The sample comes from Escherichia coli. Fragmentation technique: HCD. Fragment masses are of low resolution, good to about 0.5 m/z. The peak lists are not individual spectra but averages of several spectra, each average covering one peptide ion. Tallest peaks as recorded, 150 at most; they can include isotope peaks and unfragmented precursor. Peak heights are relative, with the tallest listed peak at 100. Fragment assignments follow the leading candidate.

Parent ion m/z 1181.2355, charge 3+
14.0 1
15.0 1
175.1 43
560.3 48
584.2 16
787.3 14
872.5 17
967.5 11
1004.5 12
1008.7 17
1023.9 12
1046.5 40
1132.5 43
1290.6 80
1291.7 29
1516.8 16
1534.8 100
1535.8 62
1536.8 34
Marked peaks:
175.1 → y1
584.2 → y4
872.5 → b8
1004.5 → b19++
1132.5 → y8
1290.6 → y10 or b12
1516.8 → y12-H2O
1534.8 → y12
1535.8 → y12 iso1
Leading candidate: VGMTQQQVAYALGTPLM[+15.9949]SDPFGTNTWFYVFR
Posterior probability: 50%
Not ruled out: VGM[+15.9949]TQQQVAYALGTPLMSDPFGTNTWFYVFR, 5%